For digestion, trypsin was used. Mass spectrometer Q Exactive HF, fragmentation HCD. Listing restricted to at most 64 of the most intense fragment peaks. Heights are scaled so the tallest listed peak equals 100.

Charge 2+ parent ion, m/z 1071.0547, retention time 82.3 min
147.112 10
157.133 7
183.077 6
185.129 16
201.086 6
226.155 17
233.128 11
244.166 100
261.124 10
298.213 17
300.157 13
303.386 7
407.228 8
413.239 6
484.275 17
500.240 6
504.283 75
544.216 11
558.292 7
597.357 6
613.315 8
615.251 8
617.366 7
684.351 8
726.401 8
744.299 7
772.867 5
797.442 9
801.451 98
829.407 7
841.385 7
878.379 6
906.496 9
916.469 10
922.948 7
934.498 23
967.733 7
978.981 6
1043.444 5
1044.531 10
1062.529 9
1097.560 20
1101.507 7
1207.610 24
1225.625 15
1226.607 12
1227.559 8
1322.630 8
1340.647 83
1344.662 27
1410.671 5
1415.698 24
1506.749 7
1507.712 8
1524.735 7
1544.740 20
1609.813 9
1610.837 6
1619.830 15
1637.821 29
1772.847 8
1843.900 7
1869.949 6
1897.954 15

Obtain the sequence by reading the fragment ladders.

For the precursor at m/z 1071.0547 in charge state 2+, the neutral mass is 2140.095 Da.

With water plus a proton (19.018) as the starting point, the y ladder from the C-terminus reads:
y1 147.112: +128.094 = K
y2 244.166: +97.054 = P
y3 407.228: +163.062 = Y
y4 504.283: +97.055 = P
y5 617.366: +113.083 = L/I
y7 801.451: +184.085 = a gap that may be P + S (this step gives no order)
y8 916.469: +115.018 = D
y9 1044.531: +128.062 = Q
y10 1207.610: +163.079 = Y
y11 1344.662: +137.052 = H
y12 1415.698: +71.036 = A
y13 1544.740: +129.042 = E
y15 1772.847: +228.107 = a gap that may be D + L/I, or E + V, or M + P (this step gives no order)
y16 1843.900: +71.053 = A
Last y ion to whole peptide (MH+): 297.20 = an open gap

b series | from N-terminus | start H+ (1.007):
b2 185.129: +184.122 = a gap that may be A + L/I (this step gives no order)
b3 298.213: +113.084 = L/I
b ion 484.275: +186.062 = a gap that may be W, or A + D, or E + G (this step gives no order)
b ion 597.357: +113.082 = L/I
b ion 726.401: +129.044 = E
b ion 797.442: +71.041 = A
b ion 934.498: +137.056 = H
b ion 1097.560: +163.062 = Y
b ion 1225.625: +128.065 = Q
b ion 1340.647: +115.022 = D
b ion 1524.735: +184.088 = a gap that may be P + S (this step gives no order)
b ion 1637.821: +113.086 = L/I
b ion 1897.954: +260.133 = a gap that may be F + L/I, or L/I + M(+15.99), or P + Y (this step gives no order)
Interval from the last b ion to the full peptide (MH+ less H2O): 225.14 = a gap that may be K + P (this step gives no order)

b 484.275 plus y 1772.847 differs from the neutral mass plus two protons by 115.01 = D

Partial sequence: {184.122}LADLEAHYQD{184.088}LPYPK. L = Leu or Ile.

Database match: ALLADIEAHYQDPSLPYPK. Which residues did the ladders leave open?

184.122 Da is AL, whose residues add up to 184.121.
184.088 Da is PS, whose residues add up to 184.085.
The whole peptide comes to 2140.084 Da, against 2140.095 measured.

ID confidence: confident
Matched peaks: y1 +K = 147.112, y2 +P = 244.166, y3 +Y = 407.228, y4 +P = 504.283, y5 +L = 617.366, y7 +PS = 801.451, y8 +D = 916.469, y9 +Q = 1044.531, y10 +Y = 1207.610, y11 +H = 1344.662, y12 +A = 1415.698, y13 +E = 1544.740, y13^2 = 772.867, y14^2 +I = 829.407, y15 +D = 1772.847, y16 +A = 1843.900, y17^2 +L = 978.981, b2 +AL = 185.129, b3 +L = 298.213, b5 +AD = 484.275, b6 +I = 597.357, b7 +E = 726.401, b8 +A = 797.442, b9 +H = 934.498, b10 +Y = 1097.560, b11 +Q = 1225.625, b11^2 = 613.315, b12 +D = 1340.647, b14 +PS = 1524.735, b15 +L = 1637.821, b17 +PY = 1897.954, y2-18 = 226.155, b12-18 = 1322.630, b14-17 = 1507.712, b15-18 = 1619.830, a2 = 157.133, a15 = 1609.813, a17 = 1869.949, prec-17^2 = 1062.529, internal-EA-18 = 183.077, internal-EA = 201.086, internal-PY-28 = 233.128, internal-PY = 261.124, internal-LAD = 300.157, internal-LLAD = 413.239, internal-HYQD = 544.216, internal-PSLPY = 558.292